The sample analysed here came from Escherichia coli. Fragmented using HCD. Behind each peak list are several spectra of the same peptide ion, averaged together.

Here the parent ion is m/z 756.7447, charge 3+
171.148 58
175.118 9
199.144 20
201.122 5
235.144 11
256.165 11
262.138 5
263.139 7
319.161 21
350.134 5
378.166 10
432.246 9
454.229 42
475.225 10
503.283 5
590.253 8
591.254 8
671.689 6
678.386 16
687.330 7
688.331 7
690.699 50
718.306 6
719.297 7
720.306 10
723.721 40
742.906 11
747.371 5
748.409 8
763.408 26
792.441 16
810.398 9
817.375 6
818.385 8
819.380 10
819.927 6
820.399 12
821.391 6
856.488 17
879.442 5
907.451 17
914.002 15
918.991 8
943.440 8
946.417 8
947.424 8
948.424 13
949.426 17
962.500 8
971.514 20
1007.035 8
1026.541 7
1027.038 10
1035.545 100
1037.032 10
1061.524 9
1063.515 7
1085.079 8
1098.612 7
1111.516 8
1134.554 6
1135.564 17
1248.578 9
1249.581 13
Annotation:
262.138: y_2 +DK
319.161: y_3 +G
432.246: y_4 +I
503.283: y_5 +A
1098.612: y_11
678.386: y_13++ +TR
742.906: y_14++ +E
792.441: y_15++ +V
856.488: y_16++ +K
914.002: y_17++ +D
971.514: y_18++ +D
1007.035: y_19++ +A
671.689: y_19+++
1035.545: y_20++ +G
690.699: y_20+++
1085.079: y_21++ +V
723.721: y_21+++
199.144: b_2 +VV
256.165: b_3 +G
918.991: b_18++
962.500: y_18-H2O++
1026.541: y_20-H2O++
1027.038: y_20-NH3++
171.148: a_2
Peptide call: VVGADDKVETRPIVASQAIGDK [near certain]
Mods: none
Calculated mass: 2267.2121 Da
Explained intensity: 54%
Protein's organism: Escherichia coli
Order taken from the database: T10-R11, P12-Q17, D21-K22